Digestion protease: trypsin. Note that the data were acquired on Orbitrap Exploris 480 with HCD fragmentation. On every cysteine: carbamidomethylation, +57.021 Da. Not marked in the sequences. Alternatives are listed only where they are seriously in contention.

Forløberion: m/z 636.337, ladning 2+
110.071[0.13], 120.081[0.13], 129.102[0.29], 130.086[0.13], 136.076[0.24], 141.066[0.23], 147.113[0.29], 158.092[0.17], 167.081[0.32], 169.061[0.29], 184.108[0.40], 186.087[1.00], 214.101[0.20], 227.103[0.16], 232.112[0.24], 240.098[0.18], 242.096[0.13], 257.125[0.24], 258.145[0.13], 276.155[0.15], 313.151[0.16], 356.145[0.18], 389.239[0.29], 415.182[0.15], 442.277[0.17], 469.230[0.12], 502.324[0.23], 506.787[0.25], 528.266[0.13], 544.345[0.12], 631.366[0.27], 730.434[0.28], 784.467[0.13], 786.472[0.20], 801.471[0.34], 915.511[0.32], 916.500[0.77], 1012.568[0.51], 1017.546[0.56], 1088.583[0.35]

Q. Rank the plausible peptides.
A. QMPEEIVQAVK
Est. probability: 99%

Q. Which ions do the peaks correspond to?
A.
mz,ion
1012.568,y9
915.511,y8
147.113,y1
129.102,y1-H2O
506.787,y9^2+
232.112,a2
786.472,y7
356.145,int. PEE
130.086,y1-NH3
242.096,b2-H2O
544.345,y5
469.230,int. PEEI

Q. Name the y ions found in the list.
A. y1, y5, y7, y8 and y9.